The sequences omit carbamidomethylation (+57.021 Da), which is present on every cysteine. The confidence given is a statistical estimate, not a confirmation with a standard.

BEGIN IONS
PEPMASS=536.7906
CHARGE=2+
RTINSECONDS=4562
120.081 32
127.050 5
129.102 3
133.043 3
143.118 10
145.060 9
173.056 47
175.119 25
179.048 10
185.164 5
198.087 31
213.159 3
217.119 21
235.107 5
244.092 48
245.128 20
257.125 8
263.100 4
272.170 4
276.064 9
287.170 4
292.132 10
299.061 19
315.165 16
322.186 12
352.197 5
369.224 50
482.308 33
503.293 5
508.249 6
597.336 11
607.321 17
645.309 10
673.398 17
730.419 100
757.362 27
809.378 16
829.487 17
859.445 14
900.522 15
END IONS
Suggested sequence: [+43.0058]-EAVGGLQTVR (90%)
Mods: carbamylation on the N-terminus; Molecular formula: C44H77N15O16; Precursor error: -0.6 ppm; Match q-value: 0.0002; Source protein: Antigen peptide transporter 2 (TAP2, Q03519); Precursor neutral mass: 1071.567 Da
Explained peaks: [(730.419, "y7"), (244.092, "b2"), (173.056, "b1"), (175.119, "y1"), (829.487, "y8"), (673.398, "y6"), (315.165, "a3"), (900.522, "y9"), (145.060, "a1"), (503.293, "y4")]

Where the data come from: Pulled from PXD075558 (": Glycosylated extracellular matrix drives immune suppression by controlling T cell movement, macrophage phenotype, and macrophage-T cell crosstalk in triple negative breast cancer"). The biological material was derived from Homo sapiens. Decellularized tissue solubilised in 8 M urea, reduced and alkylated, PNGase F, LysC and trypsin digestion, C18 desalting, label-free Q Exactive Plus with Ultimate 3000 LC. Protein cleavage by trypsin.